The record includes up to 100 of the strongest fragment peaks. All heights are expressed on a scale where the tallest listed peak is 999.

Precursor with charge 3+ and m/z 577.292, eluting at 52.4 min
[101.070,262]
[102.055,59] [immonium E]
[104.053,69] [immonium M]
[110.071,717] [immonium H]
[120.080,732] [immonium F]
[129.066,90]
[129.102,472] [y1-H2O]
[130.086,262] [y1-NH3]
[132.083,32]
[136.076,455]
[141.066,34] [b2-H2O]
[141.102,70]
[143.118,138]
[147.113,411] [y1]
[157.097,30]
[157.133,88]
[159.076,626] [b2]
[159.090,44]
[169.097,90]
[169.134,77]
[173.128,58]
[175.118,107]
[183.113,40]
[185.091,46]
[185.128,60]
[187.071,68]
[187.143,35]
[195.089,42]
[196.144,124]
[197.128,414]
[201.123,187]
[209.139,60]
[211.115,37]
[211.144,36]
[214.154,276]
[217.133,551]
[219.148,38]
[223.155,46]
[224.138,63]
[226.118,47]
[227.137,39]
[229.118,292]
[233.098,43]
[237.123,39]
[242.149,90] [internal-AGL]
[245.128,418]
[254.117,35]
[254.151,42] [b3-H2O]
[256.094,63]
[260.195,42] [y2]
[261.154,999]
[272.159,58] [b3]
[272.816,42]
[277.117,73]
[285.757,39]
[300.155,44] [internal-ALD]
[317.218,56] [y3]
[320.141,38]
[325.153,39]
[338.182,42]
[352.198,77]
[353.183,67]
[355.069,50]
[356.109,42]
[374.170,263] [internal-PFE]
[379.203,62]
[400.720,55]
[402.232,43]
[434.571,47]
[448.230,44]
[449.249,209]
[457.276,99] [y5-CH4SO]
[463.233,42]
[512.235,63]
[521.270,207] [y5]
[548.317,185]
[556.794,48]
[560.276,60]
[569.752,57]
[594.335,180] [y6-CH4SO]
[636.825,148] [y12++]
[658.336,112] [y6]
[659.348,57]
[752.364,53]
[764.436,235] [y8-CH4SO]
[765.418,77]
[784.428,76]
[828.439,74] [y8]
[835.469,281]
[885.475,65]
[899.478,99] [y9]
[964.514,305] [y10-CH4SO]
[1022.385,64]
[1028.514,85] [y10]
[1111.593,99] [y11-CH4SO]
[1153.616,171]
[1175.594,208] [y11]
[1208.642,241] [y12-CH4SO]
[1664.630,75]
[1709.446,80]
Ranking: {"SALDAPFEAGLHGM[+15.9949]GIK": "99%"}
Formula: C76H120N20O24S
Intensity explained: 43%
Bond coverage: 12 of 16
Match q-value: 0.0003
Protein match: Cyclic nucleotide-binding domain-containing protein (HMPREF9195_00353, A0AA87NTG0)
Measured neutral mass: 1728.854 Da

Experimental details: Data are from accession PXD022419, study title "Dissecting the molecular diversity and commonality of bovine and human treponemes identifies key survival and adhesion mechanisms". Sample details: material: cell pellet. Protease: trypsin. For these measurements the instrument was Q Exactive.